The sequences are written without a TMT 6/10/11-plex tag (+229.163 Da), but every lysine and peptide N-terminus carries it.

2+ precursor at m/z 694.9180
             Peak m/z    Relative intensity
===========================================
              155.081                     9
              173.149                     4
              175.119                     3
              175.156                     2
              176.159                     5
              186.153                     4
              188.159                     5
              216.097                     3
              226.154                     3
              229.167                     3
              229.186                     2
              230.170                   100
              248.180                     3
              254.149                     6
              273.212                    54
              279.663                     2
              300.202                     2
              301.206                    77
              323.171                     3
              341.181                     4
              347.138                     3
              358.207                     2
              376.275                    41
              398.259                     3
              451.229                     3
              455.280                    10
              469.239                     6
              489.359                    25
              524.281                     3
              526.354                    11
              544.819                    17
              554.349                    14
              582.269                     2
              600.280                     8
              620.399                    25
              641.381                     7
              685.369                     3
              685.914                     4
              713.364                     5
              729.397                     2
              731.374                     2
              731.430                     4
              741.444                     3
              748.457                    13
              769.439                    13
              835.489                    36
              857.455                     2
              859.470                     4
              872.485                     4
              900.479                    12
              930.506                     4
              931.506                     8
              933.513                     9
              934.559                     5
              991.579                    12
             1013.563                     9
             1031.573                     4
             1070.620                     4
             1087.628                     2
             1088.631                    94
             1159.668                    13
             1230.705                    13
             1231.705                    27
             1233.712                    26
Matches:
1) APGVSQMLK (confidence 99%)
Monoisotopic mass: 1387.8263 Da
Precursor mass error: -3.5 ppm
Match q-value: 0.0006
Source protein: T-complex protein 1 subunit theta (CCT8, Q7K3J0)
Protein positions: 8-16
Order not shown by the fragments: none
Assigned peaks:
230.17,intact tag
1088.63,y8
301.21,b1
273.21,a1
376.28,y1
835.49,y5
620.40,y3
489.36,y2
544.82,y8^2
554.35,b4
748.46,y4
769.44,b6
900.48,b7
991.58,y7
526.35,a4
455.28,b3
155.08,int PG
1013.56,b8
600.28,int PGVSQM
641.38,b5
254.15,int PGV
469.24,int PGVSQ
934.56,y6
1070.62,y8-H2O
341.18,int PGVS
731.43,y4-NH3
685.91,prec-H2O^2
872.49,a7
216.10,int SQ
741.44,a6
347.14,int SQM
398.26,b2

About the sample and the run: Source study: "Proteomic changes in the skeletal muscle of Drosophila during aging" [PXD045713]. The sample comes from Drosophila melanogaster. Sample details: run type: fraction series; strain: w1118; material: thorax (skeletal muscle), male; mixed conditions: age 1 week and 8 weeks; fraction: 3. The peptides come from proteins digested with trypsin. Instrument used: Orbitrap Fusion. Fragmentation used: HCD.